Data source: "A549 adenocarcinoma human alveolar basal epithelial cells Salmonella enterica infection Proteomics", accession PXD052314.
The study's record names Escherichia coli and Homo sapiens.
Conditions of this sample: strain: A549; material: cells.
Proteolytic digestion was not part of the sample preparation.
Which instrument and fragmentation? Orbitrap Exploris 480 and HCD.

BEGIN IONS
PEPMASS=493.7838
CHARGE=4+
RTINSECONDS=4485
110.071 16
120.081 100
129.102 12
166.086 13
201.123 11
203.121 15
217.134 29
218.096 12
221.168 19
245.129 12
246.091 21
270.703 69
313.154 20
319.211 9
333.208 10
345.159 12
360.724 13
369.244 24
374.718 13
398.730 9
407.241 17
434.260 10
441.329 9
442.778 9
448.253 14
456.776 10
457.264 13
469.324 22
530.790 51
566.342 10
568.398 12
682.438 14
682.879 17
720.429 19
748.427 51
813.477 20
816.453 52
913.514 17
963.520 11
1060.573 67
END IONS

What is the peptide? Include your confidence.
1) RKLAVNMVPFPRLHFF (99%)

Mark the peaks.
166.086: y1 | 313.154: y2 | 816.453: y6 | 963.520: y7 | 1060.573: y8 | 530.790: y8++ | 469.324: b4 | 568.398: b5 | 682.438: b6 | 813.477: b7 | 407.241: b7++ | 456.776: b8++ | 333.208: b6-NH3++ | 398.730: b7-NH3++ | 441.329: a4 | 217.134: int PF-CO | 218.096: int NM-CO | 245.129: int PF | 246.091: int NM | 345.159: int VNM | 748.427: int PFPRLH | 110.071: H immonium | 120.081: F immonium

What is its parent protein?
Tubulin beta-3 chain (TUBB3, Q13509, Homo sapiens), residues 251 to 266; the same sequence is also encoded elsewhere (other genes: 9).

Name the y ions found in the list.
y1, y2, y6, y7 and y8.